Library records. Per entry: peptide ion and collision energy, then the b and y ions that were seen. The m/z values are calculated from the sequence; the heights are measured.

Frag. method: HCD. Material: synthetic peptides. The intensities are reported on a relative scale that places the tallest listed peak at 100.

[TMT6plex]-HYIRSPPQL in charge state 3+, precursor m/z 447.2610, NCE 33
132.102 56 y1
184.118 25 b1 2+
265.650 8 b2 2+
322.192 3 b3 2+
357.213 3 y3
367.229 75 b1
400.242 39 b4 2+
443.758 100 b5 2+
454.266 3 y4
492.285 34 b6 2+
530.292 16 b2
540.811 28 b7 2+
604.841 92 b8 2+
643.377 3 b3
697.399 2 y6

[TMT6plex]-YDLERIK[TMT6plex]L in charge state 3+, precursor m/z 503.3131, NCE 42
132.102 5 y1
245.184 3 y2 2+
379.776 13 y4 2+
393.234 14 b1
444.297 24 y5 2+
453.748 11 b5 2+
489.360 28 y2
500.839 47 y6 2+
508.260 100 b2
558.353 8 y7 2+
602.444 19 y3
621.345 33 b3
750.387 15 b4
906.488 2 b5
1019.572 1 b6

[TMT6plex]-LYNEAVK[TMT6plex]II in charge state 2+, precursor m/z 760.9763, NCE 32
343.254 54 b1
506.318 22 b2
602.444 28 y3
620.361 11 b3
638.887 100 b7 2+
695.429 98 b8 2+
701.512 13 y4
749.403 24 b4
772.549 22 y5
820.440 17 b5
901.592 8 y6
919.509 19 b6
1015.635 15 y7
1178.698 24 y8

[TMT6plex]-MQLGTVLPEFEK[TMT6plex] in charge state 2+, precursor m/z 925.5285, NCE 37
361.211 40 b1
376.276 38 y1
489.269 60 b2
505.318 15 y2
602.353 25 b3
652.387 26 y3
659.375 21 b4
760.422 45 b5
781.429 4 y4
859.491 50 b6
878.482 100 y5
972.575 45 b7
991.566 28 y6
1090.635 8 y7
1191.682 5 y8
1198.670 5 b9
1248.704 15 y9
1345.739 2 b10
1361.788 6 y10
1474.781 3 b11
1489.846 3 y11

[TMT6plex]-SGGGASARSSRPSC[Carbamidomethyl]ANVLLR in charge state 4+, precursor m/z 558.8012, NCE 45
175.119 100 y1
288.203 14 y2
317.202 5 b1
374.224 8 b2
401.287 14 y3
401.885 3 b11 3+
423.237 4 y7 2+
431.245 12 b3
434.236 3 b12 3+
437.241 5 b8 2+
463.246 5 b13 3+
466.753 3 y8 2+
480.757 3 b9 2+
488.267 46 b4
500.355 12 y4
515.279 6 y9 2+
524.273 8 b10 2+
559.304 41 b5
578.283 36 b16 3+
593.330 5 y10 2+
611.306 6 b17 3+
614.398 16 y5
636.846 8 y11 2+
639.334 8 y19 3+
646.336 16 b6
680.362 18 y12 2+
685.436 16 y6
686.695 4 b19 3+
717.373 5 b7
845.466 12 y7
932.498 10 y8
1029.551 25 y9

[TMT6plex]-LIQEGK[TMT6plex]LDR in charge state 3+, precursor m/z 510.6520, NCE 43
175.119 100 y1
290.146 6 y2
343.254 59 b1
380.748 2 y4 2+
403.230 5 y3
409.258 23 y5 2+
456.338 35 b2
473.780 3 y6 2+
537.809 8 y7 2+
564.363 15 b6 2+
584.397 16 b3
594.351 17 y8 2+
620.905 2 b7 2+
678.419 20 b8 2+
713.440 8 b4
770.461 4 b5
817.509 5 y5
946.552 3 y6
1074.610 4 y7
1187.695 2 y8

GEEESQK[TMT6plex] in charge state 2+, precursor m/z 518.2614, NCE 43
187.071 48 b2
316.114 4 b3
376.276 100 y1
504.334 19 y2
591.366 33 y3
720.409 7 y4
849.452 3 y5

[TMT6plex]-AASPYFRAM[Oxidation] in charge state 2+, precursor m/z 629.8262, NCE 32
166.053 16 y1
237.090 21 y2
301.207 39 b1
372.244 37 b2
393.191 4 y3
459.276 64 b3
511.785 83 b7 2+
540.260 3 y4
547.303 26 b8 2+
703.323 3 y5
719.393 100 b5
800.376 17 y6
866.461 42 b6
887.408 11 y7
958.445 18 y8

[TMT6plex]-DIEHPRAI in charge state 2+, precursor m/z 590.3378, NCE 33
345.197 62 b1
359.240 9 y3
456.293 50 y4
458.281 21 b2
489.272 78 b6 2+
587.324 100 b3
593.352 72 y5
722.394 18 y6
724.383 75 b4
835.478 41 y7

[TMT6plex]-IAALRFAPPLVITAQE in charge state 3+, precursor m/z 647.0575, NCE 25
148.060 9 y1
276.119 19 y2
347.156 8 y3
448.204 8 y4
486.813 6 b7 2+
561.288 6 y5
640.408 43 b10 2+
689.942 100 b11 2+
746.484 86 b12 2+
797.008 44 b13 2+
832.527 27 b14 2+
896.556 11 b15 2+

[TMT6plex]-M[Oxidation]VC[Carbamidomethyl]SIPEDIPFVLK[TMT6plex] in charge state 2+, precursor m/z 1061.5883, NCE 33
376.276 98 y1
377.206 39 b1
476.274 22 b2
489.360 71 y2
588.428 29 y3
636.305 13 b3
643.882 2 y9 2+
723.337 34 b4
735.497 4 y4
832.549 100 y5
836.421 66 b5
945.633 48 y6
1060.660 8 y7
1177.543 16 b8
1189.703 3 y8
1286.756 79 y9
1290.627 9 b9
1399.840 4 y10
1486.872 4 y11
1646.902 2 y12

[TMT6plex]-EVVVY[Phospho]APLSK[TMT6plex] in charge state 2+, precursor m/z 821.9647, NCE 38
359.213 100 b1
376.276 39 y1
458.281 83 b2
463.308 49 y2
557.350 59 b3
576.392 4 y3
656.418 29 b4
673.445 49 y4
744.482 16 y5
899.448 15 b5
970.485 13 b6
987.511 9 y6
1086.580 9 y7
1180.622 2 b8
1185.648 6 y8
1284.717 2 y9

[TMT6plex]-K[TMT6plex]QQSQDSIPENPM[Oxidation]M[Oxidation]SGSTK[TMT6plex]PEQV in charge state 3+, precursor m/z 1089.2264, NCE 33
246.145 5 y2
422.276 1 b3 2+
472.240 30 y4
529.822 4 b5 2+
587.335 64 b6 2+
587.428 7 b1
630.851 89 b7 2+
654.837 1 y10 2+
687.393 100 b8 2+
715.487 4 b2
728.355 3 y11 2+
735.919 7 b9 2+
776.881 46 y12 2+
800.441 20 b10 2+
829.498 12 y5
833.903 7 y13 2+
857.462 38 b11 2+
930.546 12 y6
946.950 24 y15 2+
979.506 4 b13 2+
1017.578 11 y7
1058.636 4 b5
1074.599 18 y8
1161.631 16 y9
1173.663 16 b6
1260.695 23 b7
1308.667 7 y10
1373.779 47 b8
1455.702 1 y11
1552.755 4 y12
1599.874 5 b10
1713.917 7 b11

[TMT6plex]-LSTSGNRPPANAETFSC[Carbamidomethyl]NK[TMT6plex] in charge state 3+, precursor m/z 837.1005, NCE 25
343.254 64 b1
376.276 23 y1
430.286 15 b2
473.269 88 b7 2+
490.319 21 y2
531.334 8 b3
618.366 10 b4
650.349 19 y3
662.862 14 b11 2+
698.381 9 b12 2+
737.381 29 y4
762.902 65 b13 2+
782.885 40 y12 2+
789.430 12 b6
813.426 35 b14 2+
860.936 9 y13 2+
884.450 24 y5
886.960 26 b15 2+
930.476 22 b16 2+
945.531 14 b7
985.497 36 y6
989.984 27 y16 2+
1040.508 28 y17 2+
1067.513 32 b18 2+
1084.024 100 y18 2+
1114.540 12 y7
1564.763 19 y12